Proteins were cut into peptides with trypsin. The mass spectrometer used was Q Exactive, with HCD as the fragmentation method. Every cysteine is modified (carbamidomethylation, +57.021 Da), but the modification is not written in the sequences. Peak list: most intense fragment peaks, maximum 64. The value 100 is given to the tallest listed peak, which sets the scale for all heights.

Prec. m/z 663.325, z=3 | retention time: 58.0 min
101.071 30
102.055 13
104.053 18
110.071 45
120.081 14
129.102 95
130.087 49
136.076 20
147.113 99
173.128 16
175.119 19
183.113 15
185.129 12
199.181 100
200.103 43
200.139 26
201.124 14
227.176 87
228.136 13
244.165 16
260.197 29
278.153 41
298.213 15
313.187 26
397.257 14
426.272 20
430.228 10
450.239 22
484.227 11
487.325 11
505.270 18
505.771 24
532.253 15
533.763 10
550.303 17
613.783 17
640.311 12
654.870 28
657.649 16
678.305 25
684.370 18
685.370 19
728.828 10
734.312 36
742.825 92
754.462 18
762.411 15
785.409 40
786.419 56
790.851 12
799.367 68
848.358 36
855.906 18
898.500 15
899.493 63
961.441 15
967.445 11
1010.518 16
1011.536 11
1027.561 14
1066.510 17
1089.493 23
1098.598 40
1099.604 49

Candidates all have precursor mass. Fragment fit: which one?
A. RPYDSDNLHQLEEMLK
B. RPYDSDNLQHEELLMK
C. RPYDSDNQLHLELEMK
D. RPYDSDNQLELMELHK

Choice B (RPYDSDNLQHEELLMK). b and y ions matched in the spectrum: 9 for A, 14 for B, 10 for C and 7 for D.

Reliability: 99%
Annotation:
147.113 → y1
278.153 → y2
762.411 → y6
450.239 → y7 2+
532.253 → b4
734.312 → b6
848.358 → b7
961.441 → b8
1089.493 → b9
613.783 → b10 2+
678.305 → b11 2+
742.825 → b12 2+
799.367 → b13 2+
855.906 → b14 2+
129.102 → y1-H2O
130.087 → y1-NH3
790.851 → b13-NH3 2+
657.649 → prec-NH3 3+
101.071 → immonium Q
102.055 → immonium E
104.053 → immonium M
110.071 → immonium H
136.076 → immonium Y
Further peaks fit a co-eluting peptide: ILAQITGTEHLK [z=2] - b2 227.176, y2 260.197, b3 298.213, y3 397.257, b4 426.272, y6 684.370, y8 898.500